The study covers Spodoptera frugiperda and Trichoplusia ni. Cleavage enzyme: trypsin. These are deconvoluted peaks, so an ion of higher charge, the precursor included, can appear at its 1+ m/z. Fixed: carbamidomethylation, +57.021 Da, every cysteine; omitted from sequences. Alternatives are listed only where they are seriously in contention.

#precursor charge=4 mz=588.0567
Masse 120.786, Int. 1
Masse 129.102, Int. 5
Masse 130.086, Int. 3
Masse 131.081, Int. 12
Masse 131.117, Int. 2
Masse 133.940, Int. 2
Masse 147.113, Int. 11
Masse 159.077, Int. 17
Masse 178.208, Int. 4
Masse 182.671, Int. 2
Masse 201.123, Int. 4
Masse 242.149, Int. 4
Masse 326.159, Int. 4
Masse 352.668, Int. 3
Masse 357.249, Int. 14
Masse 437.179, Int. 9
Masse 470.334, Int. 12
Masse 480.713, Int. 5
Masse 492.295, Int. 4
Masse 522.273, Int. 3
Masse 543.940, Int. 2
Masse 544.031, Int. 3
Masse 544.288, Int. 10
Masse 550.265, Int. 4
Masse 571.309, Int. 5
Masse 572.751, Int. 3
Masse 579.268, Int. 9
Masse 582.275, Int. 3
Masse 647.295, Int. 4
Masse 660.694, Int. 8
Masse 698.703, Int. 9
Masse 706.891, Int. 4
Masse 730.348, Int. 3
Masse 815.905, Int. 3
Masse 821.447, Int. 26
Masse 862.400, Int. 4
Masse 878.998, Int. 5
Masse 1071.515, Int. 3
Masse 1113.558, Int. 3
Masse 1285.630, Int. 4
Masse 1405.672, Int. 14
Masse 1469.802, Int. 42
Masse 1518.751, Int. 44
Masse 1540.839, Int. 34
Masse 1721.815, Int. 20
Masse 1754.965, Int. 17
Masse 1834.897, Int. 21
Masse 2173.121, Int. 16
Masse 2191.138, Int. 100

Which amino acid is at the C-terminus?
That is lysine (K).

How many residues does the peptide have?
Peptide length = 23 residues.

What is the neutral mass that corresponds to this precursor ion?
Result 2348.198 Da; calc: (m/z − 1.00728) × 4.

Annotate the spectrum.
mz,ion
147.11,y1
357.25,y3
470.33,y4
492.30,y8²⁺
706.89,y13²⁺
1469.80,y14
1540.84,y15
821.45,y16²⁺
1754.97,y17
698.70,y20³⁺
2191.14,y21
159.08,b2
129.10,y1-H2O
130.09,y1-NH3
2173.12,y21-H2O
862.40,b9-H2O
131.08,a2
437.18,int PDSH
550.27,int PDSHL

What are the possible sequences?
ASPDSHLTAGGGSVELREDLPLK, 99%

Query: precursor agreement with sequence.
Using the theoretical m/z of 588.0566, one obtains an error of +0.2 ppm.

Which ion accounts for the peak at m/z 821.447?
At m/z 821.447 the ion is y16²⁺, which denotes the last 16 residues (TAGGGSVELREDLPLK), charge 2+.

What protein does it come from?
Glutathione hydrolase 7-like (LOC113493097, A0A7E5VEK6, Trichoplusia ni), residues 8 to 30.

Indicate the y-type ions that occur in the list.
y1, y3, y4, y8, y13, y14, y15, y16, y17, y20 and y21.